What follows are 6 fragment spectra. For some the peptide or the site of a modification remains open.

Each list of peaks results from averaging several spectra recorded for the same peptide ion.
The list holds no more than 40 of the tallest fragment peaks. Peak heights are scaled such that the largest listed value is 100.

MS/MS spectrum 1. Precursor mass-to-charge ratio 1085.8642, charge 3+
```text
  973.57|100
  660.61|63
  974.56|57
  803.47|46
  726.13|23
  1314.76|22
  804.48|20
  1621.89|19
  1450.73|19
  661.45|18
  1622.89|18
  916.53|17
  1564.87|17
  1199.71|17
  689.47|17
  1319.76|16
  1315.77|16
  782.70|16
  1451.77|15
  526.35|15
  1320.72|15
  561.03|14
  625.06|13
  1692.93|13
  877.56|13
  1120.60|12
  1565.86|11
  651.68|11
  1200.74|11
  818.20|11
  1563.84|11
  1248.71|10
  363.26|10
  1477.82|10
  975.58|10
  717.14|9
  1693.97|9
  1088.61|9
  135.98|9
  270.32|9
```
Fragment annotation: 363.26 -> y3, 526.35 -> y4, 689.47 -> y5, 803.47 -> y6, 916.53 -> y7, 973.57 -> y8, 1199.71 -> y10, 1314.76 -> y11, 1477.82 -> y12, 1564.87 -> y13, 1621.89 -> y14, 1692.93 -> y15, 270.32 -> b2, 877.56 -> b7, 1120.60 -> b9, 561.03 -> b9^2, 1248.71 -> b10, 625.06 -> b10^2, 1319.76 -> b11, 660.61 -> b11^2, 1450.73 -> b12, 726.13 -> b12^2, 1563.84 -> b13, 782.70 -> b13^2, 818.20 -> b14^2, 804.48 -> y6 13C, 974.56 -> y8 13C, 1200.74 -> y10 13C, 1315.77 -> y11 13C, 1320.72 -> b11 13C, 1451.77 -> b12 13C, 1565.86 -> y13 13C, 1622.89 -> y14 13C, 1693.97 -> y15 13C
Proposed peptide: RLPFFTDNEQAMLAGSYDILGINYYTSR
Match probability: 99%
Matched intensity: 91%

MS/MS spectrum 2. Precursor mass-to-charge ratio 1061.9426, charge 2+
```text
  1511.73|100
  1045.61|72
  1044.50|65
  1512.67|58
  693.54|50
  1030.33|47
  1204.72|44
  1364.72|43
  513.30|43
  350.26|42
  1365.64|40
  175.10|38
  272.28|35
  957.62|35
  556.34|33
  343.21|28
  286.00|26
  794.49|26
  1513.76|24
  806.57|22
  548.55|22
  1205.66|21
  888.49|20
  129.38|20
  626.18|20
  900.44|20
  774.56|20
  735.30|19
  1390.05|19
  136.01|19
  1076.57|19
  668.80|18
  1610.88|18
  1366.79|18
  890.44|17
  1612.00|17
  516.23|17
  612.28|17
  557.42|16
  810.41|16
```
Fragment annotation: 272.28 -> y2, 343.21 -> y3, 556.34 -> y5, 693.54 -> y6, 794.49 -> y7, 957.62 -> y8, 1044.50 -> y9, 1204.72 -> y10, 1364.72 -> y11, 1511.73 -> y12, 1610.88 -> y13, 350.26 -> b3, 513.30 -> b4, 612.28 -> b5, 175.10 -> y1 or a2, 136.01 -> Imm-Y, 557.42 -> y5 13C, 1205.66 -> y10 13C, 1365.64 -> y11 13C, 1512.67 -> y12 13C, 1612.00 -> y13 13C
Proposed peptide: SDM[Oxidation]YVFC[Carbamidomethyl]C[Carbamidomethyl]SYTHNVAPR
Match probability: 99%
Matched intensity: 63%

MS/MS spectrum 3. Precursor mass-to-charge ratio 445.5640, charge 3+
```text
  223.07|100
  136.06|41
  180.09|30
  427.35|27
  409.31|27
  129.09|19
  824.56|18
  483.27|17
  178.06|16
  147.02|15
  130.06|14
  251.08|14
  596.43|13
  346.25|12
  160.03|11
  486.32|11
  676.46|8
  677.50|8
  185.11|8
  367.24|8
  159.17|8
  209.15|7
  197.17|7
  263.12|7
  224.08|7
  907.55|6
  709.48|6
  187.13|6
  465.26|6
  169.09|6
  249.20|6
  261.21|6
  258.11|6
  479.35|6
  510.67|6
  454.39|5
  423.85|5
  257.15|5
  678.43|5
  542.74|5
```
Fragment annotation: 147.02 -> y1, 346.25 -> y3, 483.27 -> y4, 596.43 -> y5, 709.48 -> y6, 824.56 -> y7, 542.74 -> y9^2, 251.08 -> b2, 129.09 -> y1-H2O, 257.15 -> y2-H2O, 258.11 -> y2-NH3, 465.26 -> y4-H2O, 223.07 -> a2, 486.32 -> y8^2 or b8-H2O^2, 136.06 -> Imm-Y
Proposed peptide: SYLM[Oxidation]DLLHAQK
Match probability: 99%
Matched intensity: 54%

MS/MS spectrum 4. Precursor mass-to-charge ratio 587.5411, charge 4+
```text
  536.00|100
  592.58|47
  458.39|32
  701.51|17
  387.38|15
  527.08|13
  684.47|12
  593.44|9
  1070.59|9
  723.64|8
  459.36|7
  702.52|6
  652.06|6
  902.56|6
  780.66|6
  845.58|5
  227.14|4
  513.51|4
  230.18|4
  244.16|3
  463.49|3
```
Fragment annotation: 387.38 -> y3, 458.39 -> y4, 701.51 -> y6, 845.58 -> y8, 902.56 -> y9, 1070.59 -> b9, 536.00 -> b9^2, 592.58 -> b10^2, 723.64 -> b12^2, 780.66 -> b14^2, 684.47 -> y6-NH3, 527.08 -> b9-H2O^2, 459.36 -> y4 13C, 702.52 -> y6 13C
Proposed peptide: RGLFHSDQELFN[Deamidated]GGSQDALVR
Match probability: 80%
Other contenders: RGLFHSDQ[Deamidated]ELFNGGSQDALVR, probability 10%

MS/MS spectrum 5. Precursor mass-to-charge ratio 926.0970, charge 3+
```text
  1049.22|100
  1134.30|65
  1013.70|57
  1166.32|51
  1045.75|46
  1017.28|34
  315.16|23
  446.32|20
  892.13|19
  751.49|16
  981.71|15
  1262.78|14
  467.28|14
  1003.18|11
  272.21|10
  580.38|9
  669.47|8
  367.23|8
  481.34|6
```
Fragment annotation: 751.49 -> y7, 892.13 -> y17^2, 1045.75 -> y20^2, 1013.70 -> b21^2, 1049.22 -> b22^2, 367.23 -> y7-H2O^2, 315.16 -> b4-H2O, 669.47 -> b8-H2O, 446.32 -> y4 or b5, 1166.32 -> y23^2 or b24^2
Proposed peptide: TSSGLGIASGYSGM[Oxidation]VGRPDTDASM[Oxidation]VEAK
Match probability: 60%

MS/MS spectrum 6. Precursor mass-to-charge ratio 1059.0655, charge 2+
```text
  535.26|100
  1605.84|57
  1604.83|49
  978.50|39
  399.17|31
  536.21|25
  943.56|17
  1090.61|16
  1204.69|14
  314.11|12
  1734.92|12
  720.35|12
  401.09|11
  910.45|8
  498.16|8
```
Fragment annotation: 535.26 -> y5, 720.35 -> y7, 1090.61 -> y11, 1605.84 -> y16, 1734.92 -> y17, 536.21 -> y5 13C
Proposed peptide: VIGIEPSESN[Deamidated]ILSGGKPGPHK
Match probability: 90%
Matched intensity: 54%

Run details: Derived from Zea mays. Fragmentation technique: HCD. Low-resolution MS/MS; allow 0.5 m/z on fragment masses.